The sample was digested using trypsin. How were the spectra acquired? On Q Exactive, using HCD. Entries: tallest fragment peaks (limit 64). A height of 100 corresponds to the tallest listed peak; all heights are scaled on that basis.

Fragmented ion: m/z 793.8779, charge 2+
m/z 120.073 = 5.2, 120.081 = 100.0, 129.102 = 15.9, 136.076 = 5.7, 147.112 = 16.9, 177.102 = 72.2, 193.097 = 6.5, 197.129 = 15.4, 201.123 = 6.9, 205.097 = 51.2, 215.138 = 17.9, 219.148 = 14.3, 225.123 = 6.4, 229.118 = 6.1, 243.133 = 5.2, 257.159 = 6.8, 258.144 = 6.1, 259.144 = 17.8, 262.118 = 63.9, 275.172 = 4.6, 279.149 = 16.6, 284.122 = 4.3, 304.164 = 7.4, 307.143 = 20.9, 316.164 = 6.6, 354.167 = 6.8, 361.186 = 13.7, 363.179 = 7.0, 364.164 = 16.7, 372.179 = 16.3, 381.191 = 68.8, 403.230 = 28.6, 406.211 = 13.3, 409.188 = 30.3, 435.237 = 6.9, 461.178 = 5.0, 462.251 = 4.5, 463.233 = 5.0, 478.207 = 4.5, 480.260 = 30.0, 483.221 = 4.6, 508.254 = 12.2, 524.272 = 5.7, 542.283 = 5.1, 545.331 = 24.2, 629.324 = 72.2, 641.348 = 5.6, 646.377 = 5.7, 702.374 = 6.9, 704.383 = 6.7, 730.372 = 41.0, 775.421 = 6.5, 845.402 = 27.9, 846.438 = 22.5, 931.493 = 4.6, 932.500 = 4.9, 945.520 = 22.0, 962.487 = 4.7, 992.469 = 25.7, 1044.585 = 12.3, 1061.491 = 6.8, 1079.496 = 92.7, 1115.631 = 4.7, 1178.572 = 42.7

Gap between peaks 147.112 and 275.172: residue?
Observed difference: 128.060. Matching residue: glutamine (Q). Residue mass: 128.059.

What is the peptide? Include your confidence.
GFGFVSFDTPEGAQK
ID confidence: 99%
Close rivals: none

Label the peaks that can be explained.
147.11 = y1, 275.17 = y2, 403.23 = y4, 629.32 = y6, 730.37 = y7, 845.40 = y8, 992.47 = y9, 1079.50 = y10, 1178.57 = y11, 205.10 = b2, 262.12 = b3, 409.19 = b4, 508.25 = b5, 129.10 = y1-H2O, 257.16 = y2-H2O, 258.14 = y2-NH3, 1061.49 = y10-H2O, 177.10 = a2, 381.19 = a4, 480.26 = a5, 284.12 = int. PEG, 304.16 = int. GFV, 483.22 = int. PEGAQ, 120.08 = Imm-F

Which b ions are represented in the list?
b2, b3, b4 and b5.

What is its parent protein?
RRM domain-containing protein (TRIADDRAFT_5340, B3RKY0, Trichoplax adhaerens), residues 129 to 143.